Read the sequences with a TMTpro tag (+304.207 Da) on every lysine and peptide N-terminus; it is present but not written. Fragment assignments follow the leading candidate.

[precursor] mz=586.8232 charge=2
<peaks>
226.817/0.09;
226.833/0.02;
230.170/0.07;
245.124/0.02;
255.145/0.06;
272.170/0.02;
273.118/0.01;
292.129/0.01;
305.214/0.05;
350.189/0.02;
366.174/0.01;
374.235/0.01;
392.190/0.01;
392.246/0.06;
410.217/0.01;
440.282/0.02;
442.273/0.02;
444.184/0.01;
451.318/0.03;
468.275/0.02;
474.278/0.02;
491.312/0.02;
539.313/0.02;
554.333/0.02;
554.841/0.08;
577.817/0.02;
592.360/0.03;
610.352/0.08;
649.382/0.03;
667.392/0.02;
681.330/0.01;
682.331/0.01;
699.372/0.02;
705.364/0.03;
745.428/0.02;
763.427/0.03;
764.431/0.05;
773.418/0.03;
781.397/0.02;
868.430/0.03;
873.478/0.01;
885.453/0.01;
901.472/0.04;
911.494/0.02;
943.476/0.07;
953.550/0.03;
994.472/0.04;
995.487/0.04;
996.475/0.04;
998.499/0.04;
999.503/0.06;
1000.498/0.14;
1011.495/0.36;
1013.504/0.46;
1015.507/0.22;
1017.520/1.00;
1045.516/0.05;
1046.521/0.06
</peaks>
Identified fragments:
y2-NH3: 255.145
y2: 272.170
whole tag: 305.214
a1: 440.282
b1: 468.275
b2: 539.313
prec-H2O^2: 577.817
b3: 610.352
y6: 705.364
b4: 773.418
a5: 873.478
b5: 901.472
Best candidate: YAAYQPR (fairly high)
PTMs: only the fixed ones
Chemical formula: C48[13C]7H82N12[15N]2O14
Theoretical neutral mass: 1171.6310 Da
Intensity explained: 10%

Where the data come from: Peptides were generated by digestion with trypsin. Recorded on Orbitrap Fusion Lumos.